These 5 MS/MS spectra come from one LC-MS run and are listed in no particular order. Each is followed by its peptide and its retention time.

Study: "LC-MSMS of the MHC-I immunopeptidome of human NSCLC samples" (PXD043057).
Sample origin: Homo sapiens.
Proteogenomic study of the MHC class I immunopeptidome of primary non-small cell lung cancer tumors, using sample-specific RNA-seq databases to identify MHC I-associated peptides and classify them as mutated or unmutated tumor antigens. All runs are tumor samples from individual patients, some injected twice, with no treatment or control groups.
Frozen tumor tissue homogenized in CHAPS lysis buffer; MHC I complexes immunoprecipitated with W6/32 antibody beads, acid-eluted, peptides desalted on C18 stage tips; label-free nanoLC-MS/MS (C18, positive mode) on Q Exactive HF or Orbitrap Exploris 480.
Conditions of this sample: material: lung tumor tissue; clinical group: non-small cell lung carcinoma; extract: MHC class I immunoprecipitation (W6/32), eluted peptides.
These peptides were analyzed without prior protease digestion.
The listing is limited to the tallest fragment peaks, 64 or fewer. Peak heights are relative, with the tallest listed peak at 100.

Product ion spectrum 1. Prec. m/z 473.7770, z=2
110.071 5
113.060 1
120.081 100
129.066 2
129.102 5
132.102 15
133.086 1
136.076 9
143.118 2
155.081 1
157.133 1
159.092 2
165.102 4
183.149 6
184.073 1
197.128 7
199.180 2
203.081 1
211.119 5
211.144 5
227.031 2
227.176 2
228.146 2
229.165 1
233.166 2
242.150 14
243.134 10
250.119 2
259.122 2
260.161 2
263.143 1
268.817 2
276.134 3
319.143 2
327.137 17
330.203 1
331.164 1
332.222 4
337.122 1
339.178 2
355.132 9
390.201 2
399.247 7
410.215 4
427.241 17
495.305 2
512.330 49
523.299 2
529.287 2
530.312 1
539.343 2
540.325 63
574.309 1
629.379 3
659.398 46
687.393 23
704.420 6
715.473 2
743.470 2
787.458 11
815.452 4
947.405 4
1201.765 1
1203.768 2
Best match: ARAGALFQL (very strong, 99%)
Matched peaks: 120.081 F immonium | 540.325 b6 | 512.330 a6 | 659.398 a7 | 687.393 b7 | 427.241 b5 | 132.102 y1 | 242.150 y2-H2O | 787.458 a8 | 243.134 y2-NH3 | 399.247 a5 | 211.119 b2-NH3 | 410.215 b5-NH3 | 815.452 b8 | 276.134 int(FQ) | 228.146 b2 | 390.201 y3-NH3 | 523.299 b6-NH3 | 339.178 b4-NH3 | 260.161 y2 | 129.066 int(AG)
RT: 65.1 min

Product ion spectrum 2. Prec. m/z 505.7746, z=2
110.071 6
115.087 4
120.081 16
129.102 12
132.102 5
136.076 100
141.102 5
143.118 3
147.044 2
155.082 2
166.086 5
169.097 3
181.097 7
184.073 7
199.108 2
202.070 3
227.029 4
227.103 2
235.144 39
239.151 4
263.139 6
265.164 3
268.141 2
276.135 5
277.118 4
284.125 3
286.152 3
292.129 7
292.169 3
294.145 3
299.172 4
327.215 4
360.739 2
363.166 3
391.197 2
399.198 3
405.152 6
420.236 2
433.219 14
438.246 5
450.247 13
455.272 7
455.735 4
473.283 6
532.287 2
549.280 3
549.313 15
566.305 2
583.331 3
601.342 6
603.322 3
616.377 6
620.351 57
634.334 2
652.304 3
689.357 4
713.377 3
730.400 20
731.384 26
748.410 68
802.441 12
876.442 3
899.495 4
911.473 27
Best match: VYQAVRQF (very strong, 99%)
Matched peaks: 136.076 Y immonium | 748.410 y6 | 620.351 y5 | 235.144 a2 | 911.473 y7 | 731.384 y6-NH3 | 120.081 F immonium | 549.313 y4 | 433.219 y3-NH3 | 450.247 y3 | 292.129 int(YQ) | 455.272 int(QAVR) | 263.139 b2 | 166.086 y1 | 276.135 y2-H2O | 299.172 int(QAV) | 327.215 int(AVR) | 277.118 y2-NH3 | 363.166 int(YQA) | 294.145 y2 | 603.322 y5-NH3 | 532.287 y4-NH3 | 391.197 b3
RT: 37.6 min

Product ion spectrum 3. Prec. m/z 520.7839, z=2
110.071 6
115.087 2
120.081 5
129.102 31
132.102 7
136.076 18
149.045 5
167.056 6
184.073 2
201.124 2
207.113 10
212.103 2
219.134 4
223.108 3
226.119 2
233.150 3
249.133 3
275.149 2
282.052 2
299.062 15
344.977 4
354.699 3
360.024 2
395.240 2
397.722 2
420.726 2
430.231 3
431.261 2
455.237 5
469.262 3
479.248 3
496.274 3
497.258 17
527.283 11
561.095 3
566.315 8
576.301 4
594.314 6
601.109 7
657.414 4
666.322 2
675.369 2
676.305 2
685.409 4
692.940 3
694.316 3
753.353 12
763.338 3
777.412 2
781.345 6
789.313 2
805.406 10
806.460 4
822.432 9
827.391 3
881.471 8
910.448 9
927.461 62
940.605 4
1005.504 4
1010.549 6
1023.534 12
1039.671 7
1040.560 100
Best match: RRNSPPNSL (very strong, 99%)
Matched peaks: 1040.560 p | 497.258 b4-NH3 | 527.283 y5 | 805.406 b7-NH3 | 822.432 b7 | 132.102 y1 | 594.314 b5-NH3 | 455.237 b8²⁺ | 219.134 y2 | 430.231 y4 | 354.699 b6²⁺ | 496.274 b4-H2O | 249.133 b4-NH3²⁺ | 201.124 y2-H2O
RT: 20.1 min

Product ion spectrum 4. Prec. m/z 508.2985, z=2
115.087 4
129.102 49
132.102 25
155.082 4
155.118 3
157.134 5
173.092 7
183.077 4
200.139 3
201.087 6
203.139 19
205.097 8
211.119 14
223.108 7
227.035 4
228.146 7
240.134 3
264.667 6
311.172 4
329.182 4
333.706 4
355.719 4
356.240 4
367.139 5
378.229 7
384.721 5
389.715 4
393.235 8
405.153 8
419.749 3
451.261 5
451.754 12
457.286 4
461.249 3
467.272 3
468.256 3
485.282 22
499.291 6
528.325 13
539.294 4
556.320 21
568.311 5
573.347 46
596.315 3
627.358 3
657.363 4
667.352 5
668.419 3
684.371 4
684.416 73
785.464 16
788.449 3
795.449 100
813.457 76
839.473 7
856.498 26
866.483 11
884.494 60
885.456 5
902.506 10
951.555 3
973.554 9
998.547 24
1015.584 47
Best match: ARKEAKEAL (very strong, 99%)
Matched peaks: 795.449 b7-H2O | 813.457 b7 | 684.416 b6 | 884.494 b8 | 1015.584 p | 856.498 a8 | 132.102 y1 | 485.282 b4 | 556.320 b5 | 203.139 y2 | 785.464 a7 | 211.119 b2-NH3 | 528.325 a5 | 866.483 b8-H2O | 228.146 b2 | 173.092 int(EA-CO) | 499.291 p-H2O²⁺ | 201.087 int(EA) | 183.077 int(EA-H2O) | 457.286 a4 | 356.240 b3 | 333.706 b6-H2O²⁺ | 329.182 int(KEA) | 539.294 b5-NH3 | 311.172 int(KEA-H2O) | 468.256 b4-NH3 | 467.272 b4-H2O | 788.449 y7 | 200.139 int(AK)
RT: 15.5 min

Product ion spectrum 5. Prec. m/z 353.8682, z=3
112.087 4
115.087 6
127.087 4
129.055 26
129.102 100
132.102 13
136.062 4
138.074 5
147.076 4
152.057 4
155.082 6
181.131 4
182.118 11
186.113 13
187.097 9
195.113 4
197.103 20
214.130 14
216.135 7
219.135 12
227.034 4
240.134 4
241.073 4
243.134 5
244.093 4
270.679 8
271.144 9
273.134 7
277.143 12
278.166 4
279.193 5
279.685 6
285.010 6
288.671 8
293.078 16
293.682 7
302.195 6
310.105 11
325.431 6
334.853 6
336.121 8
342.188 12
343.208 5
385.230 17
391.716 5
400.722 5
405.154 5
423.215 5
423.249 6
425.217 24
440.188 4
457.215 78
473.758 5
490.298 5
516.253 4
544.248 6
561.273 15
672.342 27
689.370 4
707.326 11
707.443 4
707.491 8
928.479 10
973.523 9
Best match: GRQDSKKQL (very strong, 99%)
Matched peaks: 457.215 b4 | 672.342 b6 | 197.103 b2-NH3 | 214.130 b2 | 132.102 y1 | 342.188 b3 | 293.682 y5-NH3²⁺ | 302.195 y5²⁺ | 544.248 b5 | 391.716 b7-H2O²⁺ | 400.722 b7²⁺ | 243.134 y2-NH3 | 112.087 R-NH3 immonium | 440.188 b4-NH3 | 516.253 a5
RT: 12.7 min